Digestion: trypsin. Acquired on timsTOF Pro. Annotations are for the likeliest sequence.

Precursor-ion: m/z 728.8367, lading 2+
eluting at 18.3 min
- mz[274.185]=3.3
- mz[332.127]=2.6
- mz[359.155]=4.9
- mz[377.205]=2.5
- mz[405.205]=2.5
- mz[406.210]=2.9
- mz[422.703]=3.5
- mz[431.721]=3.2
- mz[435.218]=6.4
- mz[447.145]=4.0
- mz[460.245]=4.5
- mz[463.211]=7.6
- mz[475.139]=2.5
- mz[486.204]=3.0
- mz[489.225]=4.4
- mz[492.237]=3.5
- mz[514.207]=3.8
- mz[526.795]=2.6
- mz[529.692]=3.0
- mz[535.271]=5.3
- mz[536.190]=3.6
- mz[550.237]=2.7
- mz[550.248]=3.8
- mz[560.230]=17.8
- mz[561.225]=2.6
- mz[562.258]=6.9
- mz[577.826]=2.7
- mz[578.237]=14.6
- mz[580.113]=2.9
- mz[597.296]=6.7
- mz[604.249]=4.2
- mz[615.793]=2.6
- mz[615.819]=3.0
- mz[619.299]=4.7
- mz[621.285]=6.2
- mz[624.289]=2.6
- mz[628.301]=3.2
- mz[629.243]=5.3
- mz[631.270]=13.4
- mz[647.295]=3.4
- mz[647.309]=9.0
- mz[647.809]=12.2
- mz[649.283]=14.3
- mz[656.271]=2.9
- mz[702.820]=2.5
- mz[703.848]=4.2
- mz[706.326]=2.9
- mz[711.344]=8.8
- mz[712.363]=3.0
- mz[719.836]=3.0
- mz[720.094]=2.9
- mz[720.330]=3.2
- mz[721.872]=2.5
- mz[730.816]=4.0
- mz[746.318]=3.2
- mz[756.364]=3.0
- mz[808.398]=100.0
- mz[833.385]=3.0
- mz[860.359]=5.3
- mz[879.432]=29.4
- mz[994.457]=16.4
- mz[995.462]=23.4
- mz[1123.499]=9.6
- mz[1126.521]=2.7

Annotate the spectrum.
- 274.185: y(2)+
- 435.218: a(4)+
- 460.245: y(4)+
- 463.211: b(4)+
- 489.225: y(10)-NH3++
- 550.248: a(5)+
- 560.230: b(5)-H2O+
- 562.258: y(11)++
- 578.237: b(5)+
- 597.296: y(5)+
- 631.270: b(6)-H2O+
- 647.309: y(13)++
- 647.809: y(13)++ M+1
- 649.283: b(6)+
- 711.344: y(7)+
- 719.836: parent-H2O++
- 720.330: parent-NH3++
- 746.318: b(7)+
- 808.398: y(8)+
- 860.359: b(9)+
- 879.432: y(9)+
- 994.457: y(10)+
- 1123.499: y(11)+

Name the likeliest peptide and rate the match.
#1 YGLEDAPGGHGEVR, 0.99

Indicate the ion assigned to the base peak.
The m/z 808.398 peak is y(8)+, meaning the last 8 residues (PGGHGEVR), charge 1+.